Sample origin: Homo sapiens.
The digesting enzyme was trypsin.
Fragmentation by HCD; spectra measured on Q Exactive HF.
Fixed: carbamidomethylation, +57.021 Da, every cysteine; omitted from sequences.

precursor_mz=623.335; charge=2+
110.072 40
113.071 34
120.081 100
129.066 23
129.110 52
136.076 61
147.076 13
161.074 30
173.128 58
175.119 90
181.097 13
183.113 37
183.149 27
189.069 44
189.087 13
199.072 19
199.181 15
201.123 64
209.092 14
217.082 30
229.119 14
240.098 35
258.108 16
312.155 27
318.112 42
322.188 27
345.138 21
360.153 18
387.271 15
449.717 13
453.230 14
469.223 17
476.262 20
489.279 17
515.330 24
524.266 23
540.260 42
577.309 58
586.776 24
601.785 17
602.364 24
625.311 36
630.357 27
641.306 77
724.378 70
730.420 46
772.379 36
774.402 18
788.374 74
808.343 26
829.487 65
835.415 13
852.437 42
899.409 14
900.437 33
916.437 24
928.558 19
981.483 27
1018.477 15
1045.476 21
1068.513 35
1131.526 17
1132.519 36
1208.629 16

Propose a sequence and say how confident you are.
  GMEVVQLNLSR	0.99

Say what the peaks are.
161.074 (a2) | 175.119 (y1) | 189.069 (b2) | 318.112 (b3) | 489.279 (y4) | 602.364 (y5) | 730.420 (y6) | 829.487 (y7) | 928.558 (y8)

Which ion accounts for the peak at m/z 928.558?
What appears at m/z 928.558 is y8, namely the last 8 residues (VVQLNLSR), charge 1+.

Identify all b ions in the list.
b2 and b3.

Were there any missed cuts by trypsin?
Count: 0.